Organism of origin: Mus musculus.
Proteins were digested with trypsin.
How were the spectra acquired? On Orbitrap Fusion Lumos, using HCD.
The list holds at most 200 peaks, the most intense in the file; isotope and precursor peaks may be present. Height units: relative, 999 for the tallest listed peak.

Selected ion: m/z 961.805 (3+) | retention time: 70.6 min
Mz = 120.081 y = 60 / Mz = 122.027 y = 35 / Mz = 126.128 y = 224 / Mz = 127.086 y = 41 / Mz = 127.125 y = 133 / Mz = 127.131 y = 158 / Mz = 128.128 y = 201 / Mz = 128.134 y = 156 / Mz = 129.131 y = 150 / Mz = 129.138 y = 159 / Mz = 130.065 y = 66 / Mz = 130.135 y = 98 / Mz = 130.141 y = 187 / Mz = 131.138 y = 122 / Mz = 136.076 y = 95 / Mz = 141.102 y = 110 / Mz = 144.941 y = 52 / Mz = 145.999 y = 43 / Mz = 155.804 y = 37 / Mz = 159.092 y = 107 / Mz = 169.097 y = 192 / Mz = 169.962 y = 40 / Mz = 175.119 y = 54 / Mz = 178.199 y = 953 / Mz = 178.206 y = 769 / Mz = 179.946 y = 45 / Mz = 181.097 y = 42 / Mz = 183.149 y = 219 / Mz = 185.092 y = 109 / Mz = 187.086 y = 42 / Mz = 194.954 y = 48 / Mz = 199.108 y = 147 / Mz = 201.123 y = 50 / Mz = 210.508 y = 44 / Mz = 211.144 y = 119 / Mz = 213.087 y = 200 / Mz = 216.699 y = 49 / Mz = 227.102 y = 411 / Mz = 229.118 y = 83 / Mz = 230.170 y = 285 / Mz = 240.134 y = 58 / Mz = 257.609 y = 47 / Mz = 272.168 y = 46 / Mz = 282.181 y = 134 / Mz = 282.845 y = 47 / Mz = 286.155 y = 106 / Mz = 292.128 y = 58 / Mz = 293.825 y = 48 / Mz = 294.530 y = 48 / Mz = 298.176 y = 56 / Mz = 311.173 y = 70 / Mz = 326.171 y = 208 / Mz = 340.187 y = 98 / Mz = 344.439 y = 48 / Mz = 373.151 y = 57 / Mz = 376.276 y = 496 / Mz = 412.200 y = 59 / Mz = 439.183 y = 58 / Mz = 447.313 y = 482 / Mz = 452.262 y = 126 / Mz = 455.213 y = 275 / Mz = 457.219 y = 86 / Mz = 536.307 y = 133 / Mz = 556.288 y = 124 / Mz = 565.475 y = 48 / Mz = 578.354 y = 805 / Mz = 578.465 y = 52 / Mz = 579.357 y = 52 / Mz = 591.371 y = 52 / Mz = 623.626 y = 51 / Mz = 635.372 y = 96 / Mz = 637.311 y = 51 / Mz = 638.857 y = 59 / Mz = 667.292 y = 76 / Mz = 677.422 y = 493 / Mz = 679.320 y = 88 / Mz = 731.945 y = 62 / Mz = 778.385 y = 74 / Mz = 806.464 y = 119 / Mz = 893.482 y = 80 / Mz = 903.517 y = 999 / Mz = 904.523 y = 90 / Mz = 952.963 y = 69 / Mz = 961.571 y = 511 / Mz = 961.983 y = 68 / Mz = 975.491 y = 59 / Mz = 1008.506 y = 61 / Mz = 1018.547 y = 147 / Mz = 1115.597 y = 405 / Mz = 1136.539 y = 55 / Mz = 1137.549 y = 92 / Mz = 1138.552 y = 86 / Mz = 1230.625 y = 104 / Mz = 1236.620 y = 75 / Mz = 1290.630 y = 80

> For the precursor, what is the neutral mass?
It comes to 2882.393 Da, via (m/z − 1.00728) × 3.

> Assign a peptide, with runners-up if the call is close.
VWGNVGTVEWADPIEDPDPEVMAK[+229.1629] (99%)

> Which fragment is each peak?
376.28 is y(1), 447.31 is y(2), 578.35 is y(3), 677.42 is y(4), 806.46 is y(5), 903.52 is y(6), 452.26 is y(6)^2, 1018.55 is y(7), 1115.60 is y(8), 1230.63 is y(9), 286.16 is b(2), 457.22 is b(4), 556.29 is b(5), 1290.63 is y(22)-H2O^2, 326.17 is int DPI, 340.19 is int PIE, 373.15 is int WAD, 439.18 is int PDPE, 455.21 is int DPIE, 667.29 is int PIEDPD, 159.09 is W immonium, 230.17 is cleaved tag, 126.13 is tag reporter, 127.13 is tag reporter, 127.13 is tag reporter, 128.13 is tag reporter, 128.13 is tag reporter, 129.13 is tag reporter, 129.14 is tag reporter, 130.14 is tag reporter, 130.14 is tag reporter, 131.14 is tag reporter, 579.36 is y(3)+i, 904.52 is y(6)+i

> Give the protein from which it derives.
Heterogeneous nuclear ribonucleoprotein Q (Syncrip, Q7TMK9), residues 313 to 336.

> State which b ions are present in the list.
b2, b4 and b5.